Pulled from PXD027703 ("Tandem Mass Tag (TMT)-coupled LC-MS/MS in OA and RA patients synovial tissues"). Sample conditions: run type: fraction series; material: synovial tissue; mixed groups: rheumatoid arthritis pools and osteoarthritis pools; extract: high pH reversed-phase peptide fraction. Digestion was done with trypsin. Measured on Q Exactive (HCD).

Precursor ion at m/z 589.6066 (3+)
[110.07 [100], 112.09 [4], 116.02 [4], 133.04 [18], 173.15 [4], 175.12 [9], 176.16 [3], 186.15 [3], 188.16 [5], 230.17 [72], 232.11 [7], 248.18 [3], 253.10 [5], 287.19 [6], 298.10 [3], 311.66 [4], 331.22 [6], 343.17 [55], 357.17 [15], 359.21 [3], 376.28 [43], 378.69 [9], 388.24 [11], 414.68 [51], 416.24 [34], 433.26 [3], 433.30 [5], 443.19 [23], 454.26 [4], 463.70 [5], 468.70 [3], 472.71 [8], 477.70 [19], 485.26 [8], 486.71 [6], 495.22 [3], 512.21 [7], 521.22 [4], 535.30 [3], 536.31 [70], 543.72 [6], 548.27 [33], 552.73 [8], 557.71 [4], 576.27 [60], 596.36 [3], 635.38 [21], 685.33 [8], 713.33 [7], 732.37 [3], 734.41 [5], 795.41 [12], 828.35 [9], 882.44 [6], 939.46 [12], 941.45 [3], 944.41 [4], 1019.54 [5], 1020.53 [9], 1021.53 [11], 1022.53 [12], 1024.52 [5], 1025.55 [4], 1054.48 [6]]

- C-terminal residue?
  Lysine (K).

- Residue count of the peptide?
  11 residues.

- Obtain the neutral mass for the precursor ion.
  1765.798 Da, obtained as 3 × (m/z − 1.00728).

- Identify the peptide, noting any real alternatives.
  [+229.1629]-GEC[+57.0215]HDGSC[+57.0215]VC[+57.0215]K[+229.1629]
Estimated confidence: high, 99%
Alternative assignments: none

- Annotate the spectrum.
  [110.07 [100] immonium H, 112.09 [4] n/a, 116.02 [4] n/a, 133.04 [18] immonium C(cam), 173.15 [4] n/a, 175.12 [9] n/a, 176.16 [3] n/a, 186.15 [3] n/a, 188.16 [5] n/a, 230.17 [72] tag ion, 232.11 [7] n/a, 248.18 [3] n/a, 253.10 [5] internal-HD, 287.19 [6] b1, 298.10 [3] internal-C[+57.0215]H, 311.66 [4] n/a, 331.22 [6] n/a, 343.17 [55] n/a, 357.17 [15] b4^2+, 359.21 [3] n/a, 376.28 [43] y1, 378.69 [9] n/a, 388.24 [11] a2, 414.68 [51] b5^2+, 416.24 [34] b2, 433.26 [3] n/a, 433.30 [5] n/a, 443.19 [23] b6^2+, 454.26 [4] n/a, 463.70 [5] n/a, 468.70 [3] n/a, 472.71 [8] n/a, 477.70 [19] b7-18^2+, 485.26 [8] n/a, 486.71 [6] b7^2+, 495.22 [3] n/a, 512.21 [7] n/a, 521.22 [4] n/a, 535.30 [3] n/a, 536.31 [70] y2, 543.72 [6] n/a, 548.27 [33] a3, 552.73 [8] n/a, 557.71 [4] n/a, 576.27 [60] b3, 596.36 [3] n/a, 635.38 [21] y3, 685.33 [8] a4, 713.33 [7] b4, 732.37 [3] n/a, 734.41 [5] n/a, 795.41 [12] y4, 828.35 [9] b5, 882.44 [6] y5, 939.46 [12] y6, 941.45 [3] n/a, 944.41 [4] n/a, 1019.54 [5] n/a, 1020.53 [9] n/a, 1021.53 [11] n/a, 1022.53 [12] n/a, 1024.52 [5] n/a, 1025.55 [4] n/a, 1054.48 [6] y7]

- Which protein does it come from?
  Tenascin-X (TNXB, P22105), residues 727 to 737.

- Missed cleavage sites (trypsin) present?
  Missed cleavages: none.

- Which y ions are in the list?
  y1, y2, y3, y4, y5, y6 and y7.

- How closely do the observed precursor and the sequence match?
  m/z (calc) = 589.6057; error = +1.6 ppm.